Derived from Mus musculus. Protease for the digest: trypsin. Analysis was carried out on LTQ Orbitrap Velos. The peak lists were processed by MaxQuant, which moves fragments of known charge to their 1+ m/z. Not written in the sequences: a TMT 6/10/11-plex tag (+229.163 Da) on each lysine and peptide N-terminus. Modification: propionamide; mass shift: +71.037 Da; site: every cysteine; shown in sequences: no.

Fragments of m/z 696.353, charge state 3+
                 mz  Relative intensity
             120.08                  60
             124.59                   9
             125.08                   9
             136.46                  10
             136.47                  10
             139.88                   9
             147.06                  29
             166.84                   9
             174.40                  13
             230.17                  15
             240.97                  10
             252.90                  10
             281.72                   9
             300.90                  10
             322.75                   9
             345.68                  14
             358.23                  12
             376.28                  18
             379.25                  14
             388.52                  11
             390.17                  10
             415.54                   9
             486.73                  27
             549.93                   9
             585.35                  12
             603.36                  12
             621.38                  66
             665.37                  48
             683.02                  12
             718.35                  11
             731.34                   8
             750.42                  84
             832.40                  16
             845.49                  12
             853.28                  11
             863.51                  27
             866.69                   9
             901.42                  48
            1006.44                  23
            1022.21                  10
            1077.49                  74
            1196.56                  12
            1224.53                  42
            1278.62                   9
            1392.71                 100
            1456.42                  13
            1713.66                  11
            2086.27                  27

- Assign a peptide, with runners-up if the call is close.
  QWCNCAFLESSAK - 0.99

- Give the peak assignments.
  - y5, 750.42
- b6, 1077.49
- y4, 621.38
- immonium F, 120.08
- b7, 1224.53
- y6, 863.51
- b5, 1006.44
- y1, 376.28
- b4, 832.40
- intact tag, 230.17
- y4-H2O, 603.36
- y6-H2O, 845.49
- b1, 358.23
- b3, 718.35

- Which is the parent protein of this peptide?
  Ras-related protein Rap-1A (Rap1a, P62835), residues 137 to 149; it is shared, with other genes numbering 1.